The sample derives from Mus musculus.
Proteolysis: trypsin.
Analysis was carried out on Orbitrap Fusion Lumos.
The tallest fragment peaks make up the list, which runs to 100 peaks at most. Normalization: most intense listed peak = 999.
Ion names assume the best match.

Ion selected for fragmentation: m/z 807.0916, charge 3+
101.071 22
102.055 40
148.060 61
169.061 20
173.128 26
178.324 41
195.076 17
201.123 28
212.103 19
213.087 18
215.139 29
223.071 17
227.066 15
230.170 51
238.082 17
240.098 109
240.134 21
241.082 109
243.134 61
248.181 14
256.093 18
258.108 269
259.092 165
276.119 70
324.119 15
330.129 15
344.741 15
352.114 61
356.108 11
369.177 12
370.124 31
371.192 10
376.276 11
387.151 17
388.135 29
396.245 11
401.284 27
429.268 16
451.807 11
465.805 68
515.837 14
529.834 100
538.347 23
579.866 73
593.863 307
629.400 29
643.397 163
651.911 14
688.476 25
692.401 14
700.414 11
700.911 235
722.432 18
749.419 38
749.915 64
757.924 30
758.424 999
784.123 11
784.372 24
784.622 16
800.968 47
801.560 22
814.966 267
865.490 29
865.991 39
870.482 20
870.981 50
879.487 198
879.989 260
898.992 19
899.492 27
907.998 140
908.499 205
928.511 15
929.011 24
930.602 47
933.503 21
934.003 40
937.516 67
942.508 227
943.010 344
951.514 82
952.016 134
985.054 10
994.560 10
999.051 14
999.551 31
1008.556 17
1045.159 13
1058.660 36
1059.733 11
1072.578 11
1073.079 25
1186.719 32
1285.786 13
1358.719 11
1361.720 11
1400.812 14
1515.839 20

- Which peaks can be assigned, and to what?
  y_1 +E = 148.060; y_2 +Q = 276.119; b_2 +(+229.16)-TK(+229.16) = 688.476; b_2^2 = 344.741; b_3 +L = 801.560; b_3^2 = 401.284; b_4 +E = 930.602; b_4^2 = 465.805; b_5 +Q = 1058.660; b_5^2 = 529.834; b_6 +Q = 1186.719; b_6^2 = 593.863; b_7 +V = 1285.786; b_7^2 = 643.397; b_8 +D = 1400.812; b_8^2 = 700.911; b_9 +D = 1515.839; b_9^2 = 758.424; b_10^2 +L = 814.966; b_11^2 +E = 879.487; b_12^2 +G = 907.998; b_13^2 +S = 951.514; b_15^2 +LE = 1072.578; y_2-18 = 258.108; y_2-17 = 259.092; y_3-18 = 387.151; y_3-17 = 388.135; b_8-17^2 = 692.401; b_9-18^2 = 749.419; b_9-17^2 = 749.915; b_11-18^2 = 870.482; b_11-17^2 = 870.981; b_12-18^2 = 898.992; b_12-17^2 = 899.492; b_13-18^2 = 942.508; b_14-18^2 = 999.051; b_14-17^2 = 999.551; internal SL-28 = 173.128; internal SL = 201.123; internal LE-28 = 215.139; internal LE = 243.134; internal VDD = 330.129; internal LEQ = 371.192; Imm-Q = 101.071; Imm-E = 102.055; intact tag = 230.170; b_11^2 iso1 = 879.989; b_12^2 iso1 = 908.499; b_13-18^2 iso1 = 943.010; b_13^2 iso1 = 952.016; b_15^2 iso1 = 1073.079

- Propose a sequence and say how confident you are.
  (+229.16)-TK(+229.16)LEQQVDDLEGSLEQE
Confidence: 0.99
Other contenders: n/a

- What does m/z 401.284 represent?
  The identity of the m/z 401.284 peak is b_3^2: the first 3 residues (TKL), charge 2+.

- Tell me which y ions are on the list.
  y1 and y2.

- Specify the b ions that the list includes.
  b2, b3, b4, b5, b6, b7, b8, b9, b10, b11, b12, b13 and b15.

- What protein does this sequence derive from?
  Myosin-4 (Myh4, Q5SX39), residues 1029 to 1045 (shared; other genes: 1).